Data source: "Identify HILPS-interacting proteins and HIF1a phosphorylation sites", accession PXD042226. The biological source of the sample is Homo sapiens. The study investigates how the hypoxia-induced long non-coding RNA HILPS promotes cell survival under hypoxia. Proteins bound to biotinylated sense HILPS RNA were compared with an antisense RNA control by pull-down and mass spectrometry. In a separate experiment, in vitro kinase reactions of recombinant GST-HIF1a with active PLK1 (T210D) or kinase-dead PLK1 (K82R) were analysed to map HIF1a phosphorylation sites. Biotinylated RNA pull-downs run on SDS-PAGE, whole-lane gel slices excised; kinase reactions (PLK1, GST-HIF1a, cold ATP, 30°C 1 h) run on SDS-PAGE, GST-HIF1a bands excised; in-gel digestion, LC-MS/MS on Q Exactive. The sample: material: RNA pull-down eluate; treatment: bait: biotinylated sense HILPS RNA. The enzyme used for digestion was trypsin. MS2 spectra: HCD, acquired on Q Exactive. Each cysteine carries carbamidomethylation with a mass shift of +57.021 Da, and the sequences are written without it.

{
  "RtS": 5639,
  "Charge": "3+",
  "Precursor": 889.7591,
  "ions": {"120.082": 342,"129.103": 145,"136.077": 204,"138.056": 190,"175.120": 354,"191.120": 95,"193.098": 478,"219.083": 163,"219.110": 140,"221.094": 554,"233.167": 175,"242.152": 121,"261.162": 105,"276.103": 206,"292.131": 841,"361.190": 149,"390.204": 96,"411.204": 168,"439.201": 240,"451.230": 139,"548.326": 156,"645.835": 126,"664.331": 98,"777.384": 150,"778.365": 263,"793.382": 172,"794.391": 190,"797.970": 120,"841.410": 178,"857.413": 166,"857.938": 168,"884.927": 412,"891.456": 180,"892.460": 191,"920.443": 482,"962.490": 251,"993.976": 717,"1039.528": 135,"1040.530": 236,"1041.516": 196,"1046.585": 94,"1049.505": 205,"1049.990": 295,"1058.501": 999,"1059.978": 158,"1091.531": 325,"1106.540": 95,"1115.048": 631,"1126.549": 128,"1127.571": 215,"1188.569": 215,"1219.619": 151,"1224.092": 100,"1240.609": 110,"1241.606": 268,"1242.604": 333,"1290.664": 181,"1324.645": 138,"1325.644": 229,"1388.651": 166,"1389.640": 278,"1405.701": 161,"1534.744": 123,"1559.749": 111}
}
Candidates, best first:
1. GYAFIEFASFEDAKEALNSCNKR (prob. 99%)
Modifications: only the fixed ones
Chemical formula: C118H175N31O38S
Precursor error: +4.5 ppm
Cleavages seen: 18 of 22
Organism: Homo sapiens
Observed mass: 2666.255 Da
Order not shown by the fragments: G1-Y2, S19-K22
Peak assignments:
| m/z | ion |
|---|---|
| 175.120 | y1 |
| 664.331 | y5 |
| 778.365 | y6 |
| 891.456 | y7 |
| 962.490 | y8 |
| 1091.531 | y9 |
| 1219.619 | y10 |
| 1290.664 | y11 |
| 645.835 | y11++ |
| 1405.701 | y12 |
| 1534.744 | y13 |
| 841.410 | y14++ |
| 884.927 | y15++ |
| 920.443 | y16++ |
| 993.976 | y17++ |
| 1058.501 | y18++ |
| 1115.048 | y19++ |
| 1188.569 | y20++ |
| 1224.092 | y21++ |
| 221.094 | b2 |
| 292.131 | b3 |
| 439.201 | b4 |
| 1388.651 | y12-NH3 |
| 1049.505 | y18-H2O++ |
| 1049.990 | y18-NH3++ |
| 1106.540 | y19-NH3++ |
| 193.098 | a2 |
| 411.204 | a4 |
| 233.167 | int(FI-CO) |
| 261.162 | int(FI) |
| 390.204 | int(FIE) |
| 120.082 | imm. F |
| 136.077 | imm. Y |
| 892.460 | y7 iso1 |